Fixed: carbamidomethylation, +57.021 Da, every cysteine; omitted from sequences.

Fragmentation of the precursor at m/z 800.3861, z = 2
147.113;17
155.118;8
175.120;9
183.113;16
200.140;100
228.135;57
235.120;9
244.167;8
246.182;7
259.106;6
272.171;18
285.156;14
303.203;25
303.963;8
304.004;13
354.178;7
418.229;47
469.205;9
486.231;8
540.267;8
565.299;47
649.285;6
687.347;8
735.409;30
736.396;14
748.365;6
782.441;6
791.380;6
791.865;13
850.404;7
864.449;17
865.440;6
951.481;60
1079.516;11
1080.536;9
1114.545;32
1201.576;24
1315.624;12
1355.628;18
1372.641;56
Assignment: NLGNSYSEGIFN[Deamidated]GVK
Chance of being right: 0.99
Competing matches: none in contention
PTMs: deamidation on N12; Formula: C70H106N18O25; Theoretical neutral mass: 1598.7577 Da; Share of listed intensity explained: 73%; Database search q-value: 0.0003; Protein's organism: Bos taurus; Precursor neutral mass: 1598.758 Da; Stretches of unproven order: N1-L2, G9-I10
What each peak is: 147.113 = y1+ | 200.140 = a2+ | 228.135 = b2+ | 246.182 = y2+ | 259.106 = internal GNS | 285.156 = b3+ | 303.203 = y3+ | 418.229 = y4+ | 469.205 = b5-NH3+ | 486.231 = b5+ | 565.299 = y5+ | 735.409 = y7+ | 791.380 = precursor-H2O++ | 864.449 = y8+ | 951.481 = y9+ | 1114.545 = y10+ | 1201.576 = y11+ | 1315.624 = y12+ | 1372.641 = y13+

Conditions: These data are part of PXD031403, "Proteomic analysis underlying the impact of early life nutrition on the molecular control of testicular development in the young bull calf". Sample species: Bos taurus. The sample: material: testes parenchyma. Digestion was done with trypsin. Instrument: Q Exactive; fragmentation: HCD.